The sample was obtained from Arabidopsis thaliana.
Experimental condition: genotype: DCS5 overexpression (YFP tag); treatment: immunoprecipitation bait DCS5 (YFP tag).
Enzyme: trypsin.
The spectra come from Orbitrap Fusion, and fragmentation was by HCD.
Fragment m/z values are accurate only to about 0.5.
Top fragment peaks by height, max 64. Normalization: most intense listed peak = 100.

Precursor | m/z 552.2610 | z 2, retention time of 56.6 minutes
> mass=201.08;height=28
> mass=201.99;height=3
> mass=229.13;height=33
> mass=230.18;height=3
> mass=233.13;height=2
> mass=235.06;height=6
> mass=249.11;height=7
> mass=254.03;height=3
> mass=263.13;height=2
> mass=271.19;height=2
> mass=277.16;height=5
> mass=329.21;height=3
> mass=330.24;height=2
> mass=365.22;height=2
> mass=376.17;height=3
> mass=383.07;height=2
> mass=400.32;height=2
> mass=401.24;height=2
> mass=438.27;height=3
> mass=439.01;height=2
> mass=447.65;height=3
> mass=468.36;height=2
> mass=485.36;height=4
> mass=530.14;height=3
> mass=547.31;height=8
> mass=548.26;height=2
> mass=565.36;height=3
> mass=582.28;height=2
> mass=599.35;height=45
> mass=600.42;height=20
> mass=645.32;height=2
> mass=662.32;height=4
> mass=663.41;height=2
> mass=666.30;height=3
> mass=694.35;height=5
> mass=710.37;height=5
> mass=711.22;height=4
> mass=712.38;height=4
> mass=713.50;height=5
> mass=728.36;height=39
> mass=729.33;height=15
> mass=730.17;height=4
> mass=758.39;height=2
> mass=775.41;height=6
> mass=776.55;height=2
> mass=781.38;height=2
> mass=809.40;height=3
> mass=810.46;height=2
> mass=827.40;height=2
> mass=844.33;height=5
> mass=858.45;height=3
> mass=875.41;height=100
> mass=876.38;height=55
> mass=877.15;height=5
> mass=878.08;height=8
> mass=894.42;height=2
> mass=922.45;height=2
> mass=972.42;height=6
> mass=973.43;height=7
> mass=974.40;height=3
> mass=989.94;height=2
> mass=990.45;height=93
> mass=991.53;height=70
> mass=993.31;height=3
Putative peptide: IDFENRFY, very high, 99%
Modified residues: none; Molecular formula: C52H70N12O15; Explained intensity: 81%; Bond coverage: 7 of 7; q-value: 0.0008; Organism: Arabidopsis thaliana; Precursor neutral mass: 1102.507 Da; Peptide ends: one end was not made by the enzyme; Residues the ladder does not order: none
What each peak is: y6 875.41, y7 990.45, y7 M+1 991.53, y6 M+1 876.38, y4 599.35, y5 728.36, b2 229.13, a2 201.08, y4 M+1 600.42, y5 M+1 729.33, y7-NH3 973.43, y7-H2O 972.42, b6 775.41, y5-H2O 710.37, y3 485.36, y6-NH3 858.45, y7-NH3 M+1 974.40, y2 329.21, y6++ 438.27, b3 376.17, y4-NH3 582.28, b6-NH3 758.39, b6 M+1 776.55, b7 922.45